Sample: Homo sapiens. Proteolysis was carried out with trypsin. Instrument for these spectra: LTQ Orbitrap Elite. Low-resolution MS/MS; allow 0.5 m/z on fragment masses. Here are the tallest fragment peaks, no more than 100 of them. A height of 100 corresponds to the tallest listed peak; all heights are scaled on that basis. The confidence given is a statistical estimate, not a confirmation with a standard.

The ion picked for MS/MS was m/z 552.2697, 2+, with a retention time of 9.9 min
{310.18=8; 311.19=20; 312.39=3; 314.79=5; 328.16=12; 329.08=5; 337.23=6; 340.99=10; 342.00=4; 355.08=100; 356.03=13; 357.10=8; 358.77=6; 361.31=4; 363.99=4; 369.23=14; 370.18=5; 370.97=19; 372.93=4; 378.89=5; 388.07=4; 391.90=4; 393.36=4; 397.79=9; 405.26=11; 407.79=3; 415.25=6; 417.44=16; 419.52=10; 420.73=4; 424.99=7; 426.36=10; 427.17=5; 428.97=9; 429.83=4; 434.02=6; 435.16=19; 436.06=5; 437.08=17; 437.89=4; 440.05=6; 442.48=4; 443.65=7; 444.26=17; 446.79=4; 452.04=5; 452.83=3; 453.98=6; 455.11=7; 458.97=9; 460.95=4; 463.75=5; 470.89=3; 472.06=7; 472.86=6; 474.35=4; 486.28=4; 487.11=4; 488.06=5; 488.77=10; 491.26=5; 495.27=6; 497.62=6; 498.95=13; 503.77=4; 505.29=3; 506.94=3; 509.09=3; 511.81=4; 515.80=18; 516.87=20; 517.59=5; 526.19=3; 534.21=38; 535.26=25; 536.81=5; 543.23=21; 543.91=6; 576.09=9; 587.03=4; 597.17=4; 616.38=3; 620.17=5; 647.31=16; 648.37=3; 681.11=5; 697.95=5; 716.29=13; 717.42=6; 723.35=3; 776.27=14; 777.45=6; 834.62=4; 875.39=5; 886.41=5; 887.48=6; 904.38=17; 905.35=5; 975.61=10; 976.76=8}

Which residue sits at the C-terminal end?
R = arginine.

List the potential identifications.
1. QAQELEETR (firm)

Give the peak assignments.
ion	m/z
y3	405.26
y4	534.21
y5	647.31
y6	776.27
y7	904.38
b3	328.16
y7-18	886.41
b3-18	310.18
b3-17	311.19
p-18^2	543.23
y5 isotope	648.37
y6 isotope	777.45
y7 isotope	905.35

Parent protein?
ADAMTS-like protein 3 (ADAMTSL3, P82987), residues 552 to 560.

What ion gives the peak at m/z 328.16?
The ion b3 accounts for m/z 328.16: the first 3 residues (QAQ), charge 1+.

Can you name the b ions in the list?
b3.